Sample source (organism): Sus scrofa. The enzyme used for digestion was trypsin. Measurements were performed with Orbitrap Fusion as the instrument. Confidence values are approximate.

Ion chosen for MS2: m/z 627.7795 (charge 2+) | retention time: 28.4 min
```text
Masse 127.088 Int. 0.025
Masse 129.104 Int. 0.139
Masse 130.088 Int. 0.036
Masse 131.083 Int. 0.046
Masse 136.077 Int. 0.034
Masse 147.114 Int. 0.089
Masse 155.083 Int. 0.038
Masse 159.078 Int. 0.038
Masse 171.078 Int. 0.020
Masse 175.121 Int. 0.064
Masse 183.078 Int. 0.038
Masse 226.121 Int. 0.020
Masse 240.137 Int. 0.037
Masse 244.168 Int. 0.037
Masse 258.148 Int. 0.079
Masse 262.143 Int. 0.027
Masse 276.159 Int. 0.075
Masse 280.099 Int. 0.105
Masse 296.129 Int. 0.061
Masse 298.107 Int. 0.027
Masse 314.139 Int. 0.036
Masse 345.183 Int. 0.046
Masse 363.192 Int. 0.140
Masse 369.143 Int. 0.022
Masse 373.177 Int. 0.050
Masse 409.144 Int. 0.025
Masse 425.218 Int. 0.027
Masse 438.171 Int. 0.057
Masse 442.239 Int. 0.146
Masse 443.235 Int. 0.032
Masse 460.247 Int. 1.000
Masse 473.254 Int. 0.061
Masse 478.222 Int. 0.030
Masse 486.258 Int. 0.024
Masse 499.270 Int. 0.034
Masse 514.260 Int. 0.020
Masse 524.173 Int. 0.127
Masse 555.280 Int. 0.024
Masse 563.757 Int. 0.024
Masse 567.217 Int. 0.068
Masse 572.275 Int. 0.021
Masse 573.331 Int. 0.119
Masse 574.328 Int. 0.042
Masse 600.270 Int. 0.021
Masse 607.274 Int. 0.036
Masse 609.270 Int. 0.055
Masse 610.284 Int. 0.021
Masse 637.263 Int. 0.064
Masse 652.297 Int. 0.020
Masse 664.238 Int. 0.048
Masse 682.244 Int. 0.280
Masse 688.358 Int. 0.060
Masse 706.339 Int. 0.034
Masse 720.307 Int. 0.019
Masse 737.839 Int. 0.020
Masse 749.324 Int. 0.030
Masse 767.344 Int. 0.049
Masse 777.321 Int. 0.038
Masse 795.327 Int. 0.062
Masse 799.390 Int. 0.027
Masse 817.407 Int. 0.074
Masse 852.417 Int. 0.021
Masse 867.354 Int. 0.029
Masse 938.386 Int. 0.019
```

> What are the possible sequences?
SAC[Trioxidation]KEDIPSEK (confidence 90%)

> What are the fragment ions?
ion	m/z
y4	460.247
b6	682.244
y4-H2O	442.239
y3	363.192
y1-H2O	129.104
int C[Trioxidation]KED	524.173
y5	573.331
int C[Trioxidation]K	280.099
y1	147.114
y2-H2O	258.148
y2	276.159
y7	817.407
b5	567.217
b7	795.327
y8^2	473.254
int PSE-H2O	296.129
y6	688.358
b4	438.171
int KED	373.177
b6-H2O	664.238
y3-H2O	345.183
a2	131.083
b7-H2O	777.321
b2	159.078
int PSE	314.139
y1-NH3	130.088
y7-H2O	799.390
int C[Trioxidation]KE	409.144
int KEDI	486.258